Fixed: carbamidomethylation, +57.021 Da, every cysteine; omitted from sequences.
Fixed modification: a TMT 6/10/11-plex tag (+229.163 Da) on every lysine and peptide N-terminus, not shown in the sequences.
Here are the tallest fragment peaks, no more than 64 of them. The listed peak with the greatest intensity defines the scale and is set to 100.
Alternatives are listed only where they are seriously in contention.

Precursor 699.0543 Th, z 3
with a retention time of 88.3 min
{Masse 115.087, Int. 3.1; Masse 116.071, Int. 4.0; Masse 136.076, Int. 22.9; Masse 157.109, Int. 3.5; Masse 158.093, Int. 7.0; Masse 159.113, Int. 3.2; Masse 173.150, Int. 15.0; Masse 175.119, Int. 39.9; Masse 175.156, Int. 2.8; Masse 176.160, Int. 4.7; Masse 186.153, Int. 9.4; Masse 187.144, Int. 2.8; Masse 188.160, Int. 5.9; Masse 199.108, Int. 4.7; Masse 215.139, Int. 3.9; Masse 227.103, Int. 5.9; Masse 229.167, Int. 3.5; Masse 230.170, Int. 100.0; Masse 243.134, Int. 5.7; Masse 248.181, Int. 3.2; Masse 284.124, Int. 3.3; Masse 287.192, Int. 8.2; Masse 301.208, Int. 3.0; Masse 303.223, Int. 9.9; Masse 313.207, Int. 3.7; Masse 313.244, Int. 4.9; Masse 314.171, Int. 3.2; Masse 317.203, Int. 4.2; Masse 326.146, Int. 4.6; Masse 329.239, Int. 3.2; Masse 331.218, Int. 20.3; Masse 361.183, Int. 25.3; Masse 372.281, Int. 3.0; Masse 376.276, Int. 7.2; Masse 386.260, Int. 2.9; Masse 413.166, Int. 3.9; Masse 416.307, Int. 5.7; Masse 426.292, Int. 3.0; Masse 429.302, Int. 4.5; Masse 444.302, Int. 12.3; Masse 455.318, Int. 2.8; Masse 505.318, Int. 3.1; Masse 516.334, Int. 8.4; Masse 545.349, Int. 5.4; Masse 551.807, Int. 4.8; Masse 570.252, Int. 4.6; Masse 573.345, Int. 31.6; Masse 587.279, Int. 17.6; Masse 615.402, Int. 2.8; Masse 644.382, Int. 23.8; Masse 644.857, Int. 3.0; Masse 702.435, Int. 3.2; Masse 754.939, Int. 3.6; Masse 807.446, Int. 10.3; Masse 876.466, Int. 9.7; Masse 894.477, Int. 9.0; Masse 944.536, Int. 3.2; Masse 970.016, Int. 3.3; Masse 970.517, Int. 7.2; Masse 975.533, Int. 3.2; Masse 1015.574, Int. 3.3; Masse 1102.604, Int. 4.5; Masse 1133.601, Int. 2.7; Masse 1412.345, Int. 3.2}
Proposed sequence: TLEAYSVSAKPEGER, probability 0.99
Molecular formula: C86[13C]8H153N21[15N]2O30; Cleavages seen: 12 of 14; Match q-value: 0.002; Protein match: Multifunctional fusion protein (rbcS, Q4G3F3); Measured neutral mass: 2094.141 Da
Peak assignments: {"175.119": "y1", "361.183": "y3", "587.279": "y5", "944.536": "y6", "1015.574": "y7", "1102.604": "y8", "551.807": "y8++", "644.857": "y10++", "331.218": "b1", "444.302": "b2", "573.345": "b3", "644.382": "b4", "807.446": "b5", "894.477": "b6", "754.939": "b10++", "157.109": "y1-H2O", "158.093": "y1-NH3", "570.252": "y5-NH3", "426.292": "b2-H2O", "876.466": "b6-H2O", "975.533": "b7-H2O", "1133.601": "b9-H2O", "303.223": "a1", "416.307": "a2", "545.349": "a3", "199.108": "int PE-CO", "215.139": "int LE-CO", "227.103": "int PE", "243.134": "int LE", "284.124": "int PEG", "314.171": "int LEA", "413.166": "int PEGE", "429.302": "int AK", "455.318": "int KP", "516.334": "int SAK", "615.402": "int VSAK", "136.076": "Y immonium", "230.170": "cleaved tag"}

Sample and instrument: Sample organism: Emiliania huxleyi. The digest was prepared with trypsin. For these measurements the instrument was Q Exactive HF and fragmentation was done by HCD.